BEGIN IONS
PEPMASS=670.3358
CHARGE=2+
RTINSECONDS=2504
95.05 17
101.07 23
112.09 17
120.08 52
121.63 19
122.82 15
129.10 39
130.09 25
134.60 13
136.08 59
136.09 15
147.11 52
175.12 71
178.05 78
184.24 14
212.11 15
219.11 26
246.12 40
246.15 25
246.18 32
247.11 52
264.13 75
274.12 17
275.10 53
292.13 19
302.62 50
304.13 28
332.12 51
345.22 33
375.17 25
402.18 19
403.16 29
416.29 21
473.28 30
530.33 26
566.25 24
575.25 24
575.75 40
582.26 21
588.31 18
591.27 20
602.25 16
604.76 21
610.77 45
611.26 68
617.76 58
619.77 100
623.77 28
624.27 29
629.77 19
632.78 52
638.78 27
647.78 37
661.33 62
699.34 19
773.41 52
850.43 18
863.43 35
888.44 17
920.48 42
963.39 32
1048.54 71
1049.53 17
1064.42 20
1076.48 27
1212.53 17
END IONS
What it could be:
* QYGAFNENGLVK (firm)
Modifications: none | Chemical formula: C60H90N16O19 | Precursor mass error: +0.2 ppm | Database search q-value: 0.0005 | Protein match: Enoyl reductase (ER) domain-containing protein (ASPBRDRAFT_126966, A0A1L9UHT2) | Organism: Aspergillus brasiliensis | Stretches of unproven order: Q1-Y2, G3-A4, N6-E7, G9-L10
Peak labels: 101.07 [a1] | 120.08 [imm F] | 129.10 [y1-18] | 130.09 [y1-17] | 136.08 [imm Y] | 147.11 [y1] | 246.18 [y2] | 264.13 [a2] | 274.12 [b2-18] | 275.10 [b2-17] | 292.13 [b2] | 332.12 [b3-17] | 402.18 [b4-18] | 403.16 [b4-17] | 416.29 [y4] | 530.33 [y5] | 661.33 [prec-18^2+] | 773.41 [y7] | 920.48 [y8] | 963.39 [b9-18] | 1048.54 [y10] | 1076.48 [b10-18]

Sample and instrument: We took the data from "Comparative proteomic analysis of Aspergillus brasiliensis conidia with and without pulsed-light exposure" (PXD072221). Source species: Aspergillus brasiliensis CBS 101740. Shotgun proteomics compared Aspergillus brasiliensis conidia exposed to a high-fluence pulsed-light treatment (xenon lamp) with untreated conidia, to assess molecular alterations such as oxidative damage. Four biological replicates per condition, label-free. The sample: strain: CBS 101740; material: conidia; treatment: untreated control; dose: 0 J/cm2. Proteolysis: trypsin. Instrument used: Q Exactive HF.